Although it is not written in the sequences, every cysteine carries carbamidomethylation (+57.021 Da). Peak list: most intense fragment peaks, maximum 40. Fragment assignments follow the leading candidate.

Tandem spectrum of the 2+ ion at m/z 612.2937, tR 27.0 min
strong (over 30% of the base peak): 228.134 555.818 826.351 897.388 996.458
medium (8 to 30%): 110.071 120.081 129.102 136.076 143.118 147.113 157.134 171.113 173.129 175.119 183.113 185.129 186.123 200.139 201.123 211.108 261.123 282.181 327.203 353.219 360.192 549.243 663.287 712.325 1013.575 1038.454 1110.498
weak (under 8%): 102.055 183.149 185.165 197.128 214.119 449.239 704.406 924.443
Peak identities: y1 +R (175.119) | y4 +CVD (549.243) | y5 +N (663.287) | y6 +Y (826.351) | y7 +A (897.388) | y8 +V (996.458) | y9 +N (1110.498) | b2 +LN (228.134) | b3 +V (327.203) | b2-17 (211.108) | a2 (200.139) | VA-28 internal (143.118) | VA internal (171.113) | NV-28 internal (186.123) | NV internal (214.119) | Imm-Y (136.076)
Proposed sequence: LNVAYNCVDR (0.99)
Modified residues: only the fixed ones | Theoretical neutral mass: 1222.5765 Da | Explained intensity: 62% | Measured neutral mass: 1222.573 Da

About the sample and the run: The enzyme used for digestion was trypsin. Instrument: Orbitrap Exploris 480; fragmentation: HCD.